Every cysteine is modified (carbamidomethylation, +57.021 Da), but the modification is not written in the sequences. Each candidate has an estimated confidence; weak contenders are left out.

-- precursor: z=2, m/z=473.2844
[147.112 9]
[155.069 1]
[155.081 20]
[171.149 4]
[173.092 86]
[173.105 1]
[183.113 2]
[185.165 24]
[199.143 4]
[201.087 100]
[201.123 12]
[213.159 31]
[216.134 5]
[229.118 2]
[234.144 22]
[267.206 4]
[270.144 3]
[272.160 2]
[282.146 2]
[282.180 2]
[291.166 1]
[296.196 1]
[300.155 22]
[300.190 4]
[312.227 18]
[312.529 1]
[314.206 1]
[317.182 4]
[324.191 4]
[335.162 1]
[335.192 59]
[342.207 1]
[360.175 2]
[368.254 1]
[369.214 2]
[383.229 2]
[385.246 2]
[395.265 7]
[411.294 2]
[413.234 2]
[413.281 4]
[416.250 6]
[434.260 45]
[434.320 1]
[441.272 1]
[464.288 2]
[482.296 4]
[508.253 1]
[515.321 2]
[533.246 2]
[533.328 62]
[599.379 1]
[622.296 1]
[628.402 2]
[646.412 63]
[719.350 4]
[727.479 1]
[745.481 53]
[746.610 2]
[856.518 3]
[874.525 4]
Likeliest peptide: AEVLVVTSK (99%)
Molecular formula: C42H76N10O14
Calculated monoisotopic mass: 944.5542 Da
Share of listed intensity explained: 90%
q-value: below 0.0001
Observed mass: 944.554 Da
Matched peaks:
147.112  y1
171.149  VV-CO internal
173.092  a2
183.113  VT-H2O internal
185.165  VL-CO internal
199.143  VV internal
201.087  b2
201.123  VT internal
213.159  VL internal
216.134  y2-H2O
229.118  EV internal
234.144  y2
272.160  a3
282.146  b3-H2O
282.180  VVT-H2O internal
300.155  b3
300.190  VVT internal
312.227  VLV internal
317.182  y3-H2O
335.192  y3
385.246  a4
411.294  VLVV internal
413.234  b4
416.250  y4-H2O
434.260  y4
441.272  EVLV internal
515.321  y5-H2O
533.328  y5
628.402  y6-H2O
646.412  y6
745.481  y7
856.518  y8-H2O
874.525  y8

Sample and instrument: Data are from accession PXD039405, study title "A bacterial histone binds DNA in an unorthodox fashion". Sample conditions: organism: Bdellovibrio bacteriovorus; material: cells; extract: whole cell extract; method: Q Exactive, HCD, 120 min gradient. For digestion, trypsin was used. These are HCD spectra.